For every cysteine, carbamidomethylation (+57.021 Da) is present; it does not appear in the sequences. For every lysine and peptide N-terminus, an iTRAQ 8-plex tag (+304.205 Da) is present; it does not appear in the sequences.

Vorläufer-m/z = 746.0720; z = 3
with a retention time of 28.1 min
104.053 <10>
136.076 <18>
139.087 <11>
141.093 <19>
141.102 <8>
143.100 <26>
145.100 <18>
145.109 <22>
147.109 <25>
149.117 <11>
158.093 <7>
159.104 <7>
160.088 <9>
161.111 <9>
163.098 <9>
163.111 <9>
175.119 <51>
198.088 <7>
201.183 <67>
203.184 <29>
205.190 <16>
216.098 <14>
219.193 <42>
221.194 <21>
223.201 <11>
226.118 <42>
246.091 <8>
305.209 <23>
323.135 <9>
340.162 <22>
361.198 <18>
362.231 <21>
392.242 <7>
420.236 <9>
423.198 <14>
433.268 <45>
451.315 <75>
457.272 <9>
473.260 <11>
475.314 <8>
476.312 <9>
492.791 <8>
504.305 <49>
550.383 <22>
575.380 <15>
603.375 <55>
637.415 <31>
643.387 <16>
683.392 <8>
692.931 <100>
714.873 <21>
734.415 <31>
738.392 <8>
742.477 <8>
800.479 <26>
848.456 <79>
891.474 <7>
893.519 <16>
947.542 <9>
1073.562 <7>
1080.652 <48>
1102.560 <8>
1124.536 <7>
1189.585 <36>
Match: QAVMNPQNTFYSVK selected as M+1
Posterior probability: 98%
Modified residues: only the fixed ones
Share of listed intensity explained: 37%
Bond coverage: 11 of 13
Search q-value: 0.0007
Taxon: Microcystis aeruginosa
Neutral mass: 2235.194 Da (M+1 peak)
Order not shown by the fragments: P6-Q7, N8-T9
Peak assignments:
104.05	imm M
136.08	imm Y
305.21	cleaved tag
340.16	internal NPQ
433.27	b1+
451.32	y1+
476.31	a2+
504.31	b2+
550.38	y2+
575.38	a3+
603.38	b3+
637.42	y3+
734.42	b4+
800.48	y4+
848.46	b5+
947.54	y5+
1073.56	b7+

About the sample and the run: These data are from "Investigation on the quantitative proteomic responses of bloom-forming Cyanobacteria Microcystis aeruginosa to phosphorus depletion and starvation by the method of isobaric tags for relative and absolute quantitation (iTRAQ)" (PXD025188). The origin of the sample is Microcystis aeruginosa. The digesting enzyme was trypsin. Mass spectrometer: Q Exactive HF. Fragmentation method: HCD.